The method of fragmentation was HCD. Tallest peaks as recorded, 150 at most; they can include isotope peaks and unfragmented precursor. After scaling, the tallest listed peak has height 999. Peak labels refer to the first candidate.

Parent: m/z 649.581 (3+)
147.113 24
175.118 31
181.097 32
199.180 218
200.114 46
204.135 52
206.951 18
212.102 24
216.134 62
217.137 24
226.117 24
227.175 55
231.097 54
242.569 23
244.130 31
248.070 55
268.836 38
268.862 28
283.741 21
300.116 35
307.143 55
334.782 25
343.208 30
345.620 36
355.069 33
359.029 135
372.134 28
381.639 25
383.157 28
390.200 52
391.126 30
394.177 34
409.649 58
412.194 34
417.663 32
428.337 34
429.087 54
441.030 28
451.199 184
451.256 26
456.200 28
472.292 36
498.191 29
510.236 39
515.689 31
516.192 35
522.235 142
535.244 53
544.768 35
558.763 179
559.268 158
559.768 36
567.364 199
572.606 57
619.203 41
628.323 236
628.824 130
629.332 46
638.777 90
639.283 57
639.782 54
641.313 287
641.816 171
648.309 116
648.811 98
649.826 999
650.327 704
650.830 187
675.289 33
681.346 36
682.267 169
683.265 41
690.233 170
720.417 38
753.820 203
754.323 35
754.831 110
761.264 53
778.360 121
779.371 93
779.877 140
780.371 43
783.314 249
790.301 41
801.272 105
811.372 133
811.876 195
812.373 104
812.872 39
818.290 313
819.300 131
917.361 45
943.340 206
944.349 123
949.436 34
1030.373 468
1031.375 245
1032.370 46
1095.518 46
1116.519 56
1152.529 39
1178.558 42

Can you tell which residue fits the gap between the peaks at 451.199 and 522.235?
The observed gap, 71.036, agrees with the residue mass of alanine (A), 71.037.

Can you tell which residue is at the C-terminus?
Lysine [K].

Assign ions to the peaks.
147.113 y1, 212.102 b2, 226.117 internal-GVS-H2O, 244.130 internal-GVS, 307.143 y2, 372.134 b3, 383.157 y7-H2O++, 394.177 y3, 451.199 y4, 515.689 y9++, 516.192 y9++ M+1, 522.235 y5, 619.203 b5, 682.267 y6, 683.265 y6 M+1, 690.233 b6, 761.264 b7, 783.314 y7, 790.301 a8, 801.272 b8-NH3, 818.290 b8, 819.300 b8 M+1, 917.361 b9, 943.340 y8, 944.349 y8 M+1, 1030.373 y9, 1031.375 y9 M+1, 1032.370 y9 M+2

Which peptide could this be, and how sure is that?
PNC[+57.0215]SC[+57.0215]AAGVSC[+57.0215]TC[+57.0215]AGSC[+57.0215]K (99%)

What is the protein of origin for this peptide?
Metallothionein-1F (MT1F, P04733), residues 3 to 20.